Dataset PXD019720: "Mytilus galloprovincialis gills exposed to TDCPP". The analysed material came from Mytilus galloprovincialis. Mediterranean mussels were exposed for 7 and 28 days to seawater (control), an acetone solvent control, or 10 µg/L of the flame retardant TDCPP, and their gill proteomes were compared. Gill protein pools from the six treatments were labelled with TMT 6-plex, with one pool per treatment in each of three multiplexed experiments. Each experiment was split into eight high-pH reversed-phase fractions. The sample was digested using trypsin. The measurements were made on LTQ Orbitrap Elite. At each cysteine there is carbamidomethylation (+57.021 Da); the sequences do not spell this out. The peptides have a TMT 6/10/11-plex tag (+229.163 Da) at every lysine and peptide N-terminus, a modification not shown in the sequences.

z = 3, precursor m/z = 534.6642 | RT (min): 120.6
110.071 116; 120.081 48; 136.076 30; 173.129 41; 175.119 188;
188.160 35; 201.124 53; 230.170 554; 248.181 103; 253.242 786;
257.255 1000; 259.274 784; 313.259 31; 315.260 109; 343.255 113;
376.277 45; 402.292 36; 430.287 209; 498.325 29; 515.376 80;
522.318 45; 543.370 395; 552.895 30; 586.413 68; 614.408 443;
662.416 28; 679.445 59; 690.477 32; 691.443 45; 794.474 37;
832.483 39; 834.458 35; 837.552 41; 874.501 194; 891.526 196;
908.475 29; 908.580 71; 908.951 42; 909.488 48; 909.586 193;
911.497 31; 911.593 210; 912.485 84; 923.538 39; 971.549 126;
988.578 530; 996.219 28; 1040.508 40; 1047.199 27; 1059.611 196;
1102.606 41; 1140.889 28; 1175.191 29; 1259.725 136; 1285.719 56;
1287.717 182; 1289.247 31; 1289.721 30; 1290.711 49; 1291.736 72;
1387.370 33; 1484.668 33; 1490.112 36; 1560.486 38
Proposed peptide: LSLAPPDKFR
Probability correct: 99%
PTMs: only the fixed ones
Chemical formula: C69[13C]8H126N16[15N]2O18
Calculated mass: 1600.9707 Da
Mass error: +0.1 ppm
Cleavages seen: 8 of 9
Organism: Mytilus galloprovincialis
Observed mass: 1600.971 Da
Identified fragments: y1 at 175.119, y3 at 679.445, y4 at 794.474, y5 at 891.526, y6 at 988.578, y7 at 1059.611, y9 at 1259.725, b1 at 343.255, b2 at 430.287, b3 at 543.370, b4 at 614.408, b7 at 923.538, y3-17 at 662.416, y5-17 at 874.501, y6-17 at 971.549, a1 at 315.260, a2 at 402.292, a3 at 515.376, a4 at 586.413, imm(F) at 120.081, cleaved tag at 230.170